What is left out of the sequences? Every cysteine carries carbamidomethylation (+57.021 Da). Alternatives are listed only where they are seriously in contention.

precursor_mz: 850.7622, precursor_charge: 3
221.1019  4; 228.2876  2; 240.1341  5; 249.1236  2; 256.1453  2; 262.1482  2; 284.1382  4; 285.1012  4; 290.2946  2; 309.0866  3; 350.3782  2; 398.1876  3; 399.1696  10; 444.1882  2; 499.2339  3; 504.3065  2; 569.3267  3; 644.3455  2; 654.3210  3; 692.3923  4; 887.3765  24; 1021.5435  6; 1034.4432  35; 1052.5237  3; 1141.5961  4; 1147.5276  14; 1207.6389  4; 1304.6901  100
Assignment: M[Oxidation]HITLCDFIVPWDTLSTTQKK
Est. probability: 0.98
Modifications: oxidation on M1; Theoretical neutral mass: 2549.2658 Da; Share of listed intensity explained: 87%; Backbone bonds with an ion: 11 of 20
Ion assignments: y11 at 1304.6901; b8 at 1034.4432; b7 at 887.3765; b9 at 1147.5276; internal-PWD at 399.1696; y9 at 1021.5435; b2 at 285.1012; y10 at 1207.6389; internal-PW at 284.1382; y6 at 692.3923; b2-64 at 221.1019; b4 at 499.2339; b3 at 398.1876; b7^2 at 444.1882; y4 at 504.3065; internal-PW-28 at 256.1453

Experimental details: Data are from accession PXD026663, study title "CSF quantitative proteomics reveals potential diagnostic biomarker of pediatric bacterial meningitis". Sampled organism(s): Homo sapiens. Sample conditions: material: cerebrospinal fluid. The protease here was trypsin. Note that the instrument was Q Exactive. Peaks come from MaxQuant's processed lists, in which most multiply charged fragments are given as 1+.